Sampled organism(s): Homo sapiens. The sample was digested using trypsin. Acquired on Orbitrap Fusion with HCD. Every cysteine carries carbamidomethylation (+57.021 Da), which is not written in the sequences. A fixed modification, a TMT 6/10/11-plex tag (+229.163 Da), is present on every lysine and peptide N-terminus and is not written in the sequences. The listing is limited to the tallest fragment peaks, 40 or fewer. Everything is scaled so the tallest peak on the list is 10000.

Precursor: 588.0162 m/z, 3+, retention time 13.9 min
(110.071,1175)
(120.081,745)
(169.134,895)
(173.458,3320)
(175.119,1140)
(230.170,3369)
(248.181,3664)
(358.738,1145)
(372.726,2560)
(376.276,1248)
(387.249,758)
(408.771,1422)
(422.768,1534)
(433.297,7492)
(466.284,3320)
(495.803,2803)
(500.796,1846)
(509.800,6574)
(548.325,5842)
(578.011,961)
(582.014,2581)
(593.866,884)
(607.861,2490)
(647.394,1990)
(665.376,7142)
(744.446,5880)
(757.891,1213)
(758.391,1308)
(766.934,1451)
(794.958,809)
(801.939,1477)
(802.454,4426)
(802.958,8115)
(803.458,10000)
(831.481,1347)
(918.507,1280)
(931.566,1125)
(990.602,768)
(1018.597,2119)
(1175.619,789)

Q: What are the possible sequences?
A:
1) KEGASSPVN(deam)GK: 0.99

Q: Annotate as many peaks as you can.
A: 376.276 y1 +K; 433.297 y2 +G; 548.325 y3 +N(deam); 647.394 y4 +V; 744.446 y5 +P; 372.726 y5(2+); 831.481 y6 +S; 918.507 y7 +S; 1175.619 y10 +EGA; 358.738 b2(2+) +KE; 387.249 b3(2+) +G; 422.768 b4(2+) +A; 931.566 b5 +S; 466.284 b5(2+); 1018.597 b6 +S; 509.800 b6(2+); 607.861 b8(2+) +PV; 665.376 b9(2+) +N(deam); 500.796 b6-H2O(2+); 990.602 a6; 582.014 parent-H2O(3+); 230.170 cleaved tag

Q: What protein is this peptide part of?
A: Kinesin-like protein KIF9 (KIF9, Q9HAQ2), residues 510 to 520.

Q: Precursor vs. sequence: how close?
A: Calculated m/z 588.0153 implies an error of +1.5 ppm.

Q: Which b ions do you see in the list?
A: b2, b3, b4, b5, b6, b8 and b9.

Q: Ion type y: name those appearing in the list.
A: y1, y2, y3, y4, y5, y6, y7 and y10.